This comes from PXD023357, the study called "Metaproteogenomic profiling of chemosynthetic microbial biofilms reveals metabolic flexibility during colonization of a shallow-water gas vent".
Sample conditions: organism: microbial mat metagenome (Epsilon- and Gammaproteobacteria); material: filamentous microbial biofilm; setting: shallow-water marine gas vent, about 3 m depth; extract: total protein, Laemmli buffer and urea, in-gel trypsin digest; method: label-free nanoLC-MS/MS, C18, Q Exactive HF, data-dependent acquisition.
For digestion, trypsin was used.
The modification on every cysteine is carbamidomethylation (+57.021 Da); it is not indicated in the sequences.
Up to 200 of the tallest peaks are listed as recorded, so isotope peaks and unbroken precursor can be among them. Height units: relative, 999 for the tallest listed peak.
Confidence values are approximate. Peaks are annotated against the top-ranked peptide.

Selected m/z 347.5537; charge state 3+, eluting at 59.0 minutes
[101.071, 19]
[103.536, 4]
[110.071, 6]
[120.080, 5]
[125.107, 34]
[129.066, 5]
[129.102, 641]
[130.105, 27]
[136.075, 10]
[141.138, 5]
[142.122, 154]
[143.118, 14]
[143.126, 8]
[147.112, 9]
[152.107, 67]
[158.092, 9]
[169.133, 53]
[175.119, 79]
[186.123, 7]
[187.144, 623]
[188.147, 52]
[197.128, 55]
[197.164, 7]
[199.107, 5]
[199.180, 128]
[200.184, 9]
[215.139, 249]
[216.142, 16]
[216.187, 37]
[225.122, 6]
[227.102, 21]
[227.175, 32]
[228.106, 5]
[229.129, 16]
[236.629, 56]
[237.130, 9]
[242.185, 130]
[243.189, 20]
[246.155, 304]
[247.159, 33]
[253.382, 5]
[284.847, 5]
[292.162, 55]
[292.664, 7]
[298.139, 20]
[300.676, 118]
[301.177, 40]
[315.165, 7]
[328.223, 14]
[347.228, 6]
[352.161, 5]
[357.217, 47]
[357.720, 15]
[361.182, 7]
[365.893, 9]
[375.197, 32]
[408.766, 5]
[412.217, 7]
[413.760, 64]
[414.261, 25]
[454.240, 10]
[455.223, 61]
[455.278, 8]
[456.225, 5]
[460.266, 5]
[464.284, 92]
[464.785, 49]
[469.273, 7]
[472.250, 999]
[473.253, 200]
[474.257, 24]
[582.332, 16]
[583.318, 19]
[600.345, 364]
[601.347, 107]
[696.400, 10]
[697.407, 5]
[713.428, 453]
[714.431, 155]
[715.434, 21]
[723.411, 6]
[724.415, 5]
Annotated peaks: y1-NH3 (158.092) | y1 (175.119) | a2 (187.144) | a2 M+1 (188.147) | b2-H2O (197.128) | int. PE-CO (199.107) | int. IL-CO (199.180) | int. IL-CO M+1 (200.184) | b2 (215.139) | b2 M+1 (216.142) | int. PE (227.102) | int. IL (227.175) | int. PE M+1 (228.106) | y2-NH3 (229.129) | y4(2+) (236.629) | y4(2+) M+1 (237.130) | int. LK (242.185) | int. LK M+1 (243.189) | y2 (246.155) | y2 M+1 (247.159) | y5-NH3(2+) (292.162) | y5-NH3(2+) M+1 (292.664) | int. PEA (298.139) | y5(2+) (300.676) | y5(2+) M+1 (301.177) | b3 (328.223) | y6(2+) (357.217) | y6(2+) M+1 (357.720) | y3 (375.197) | y7(2+) (413.760) | y7(2+) M+1 (414.261) | y4-H2O (454.240) | y4-NH3 (455.223) | y8-H2O(2+) (455.278) | y4-NH3 M+1 (456.225) | y8(2+) (464.284) | y8(2+) M+1 (464.785) | y4 (472.250) | y4 M+1 (473.253) | y4 M+2 (474.257) | y5-H2O (582.332) | y5-NH3 (583.318) | y5 (600.345) | y5 M+1 (601.347) | y6-NH3 (696.400) | y6-NH3 M+1 (697.407) | y6 (713.428) | y6 M+1 (714.431) | y6 M+2 (715.434)
Sequences that fit: {"LTILKPEAR": "50%", "LTLLKPEAR": "50%"}
I/L variants: identical fragment masses.
Precursor neutral mass: 1039.639 Da